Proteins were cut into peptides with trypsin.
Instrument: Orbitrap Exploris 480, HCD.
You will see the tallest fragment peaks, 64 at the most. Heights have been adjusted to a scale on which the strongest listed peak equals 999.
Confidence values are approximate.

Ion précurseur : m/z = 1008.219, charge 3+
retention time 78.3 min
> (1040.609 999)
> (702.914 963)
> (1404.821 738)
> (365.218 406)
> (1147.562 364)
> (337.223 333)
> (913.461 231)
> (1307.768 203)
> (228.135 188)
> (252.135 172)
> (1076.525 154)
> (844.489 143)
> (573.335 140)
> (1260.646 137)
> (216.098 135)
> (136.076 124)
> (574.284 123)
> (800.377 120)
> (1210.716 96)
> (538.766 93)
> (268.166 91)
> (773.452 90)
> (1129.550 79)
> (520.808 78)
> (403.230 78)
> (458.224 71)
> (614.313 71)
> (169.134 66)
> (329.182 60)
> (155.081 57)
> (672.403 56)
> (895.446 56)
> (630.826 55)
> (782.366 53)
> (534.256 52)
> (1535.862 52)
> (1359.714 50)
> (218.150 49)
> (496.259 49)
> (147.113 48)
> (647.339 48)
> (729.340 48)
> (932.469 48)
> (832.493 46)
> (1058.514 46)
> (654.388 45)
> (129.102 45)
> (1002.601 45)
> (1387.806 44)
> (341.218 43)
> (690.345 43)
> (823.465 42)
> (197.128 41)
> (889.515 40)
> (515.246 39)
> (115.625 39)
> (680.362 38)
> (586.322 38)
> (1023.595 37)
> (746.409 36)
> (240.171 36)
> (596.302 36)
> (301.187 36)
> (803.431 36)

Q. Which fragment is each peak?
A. y11 at 1040.61; y15 2+ at 702.91; y15 at 1404.82; int(PPGI) at 365.22; b12 at 1147.56; b10 at 913.46; y14 at 1307.77; int(VQ) at 228.14; int(PPG) at 252.14; b11 at 1076.53; y9 at 844.49; y6 at 573.34; b13 at 1260.65; b3 at 216.10; immonium Y at 136.08; b9 at 800.38; y13 at 1210.72; int(PGI) at 268.17; y8 at 773.45; b12-H2O at 1129.55; y11 2+ at 520.81; y4 at 403.23; b5 at 458.22; b7 at 614.31; int(PV-CO) at 169.13; b4 at 329.18; int(PG) at 155.08; y7 at 672.40; b10-H2O at 895.45; b9-H2O at 782.37; y16 at 1535.86; b14 at 1359.71; y2 at 218.15; y1 at 147.11; b8 at 729.34; b11-H2O at 1058.51; y14 2+ at 654.39; y1-H2O at 129.10; y15-NH3 at 1387.81; int(IVQ) at 341.22; y17-H2O 2+ at 823.47; int(PV) at 197.13; b6 at 515.25; a7 at 586.32; b7-H2O at 596.30; a4 at 301.19

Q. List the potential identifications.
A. SGALEGVDALYAIVQMPPGIPVATVGINAAK [0.99]

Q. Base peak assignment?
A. m/z 1040.609: y11, the last 11 residues (PVATVGINAAK), charge 1+.

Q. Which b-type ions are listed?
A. b3, b4, b5, b6, b7, b8, b9, b10, b11, b12, b13 and b14.

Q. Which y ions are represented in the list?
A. y1, y2, y4, y6, y7, y8, y9, y11, y13, y14, y15 and y16.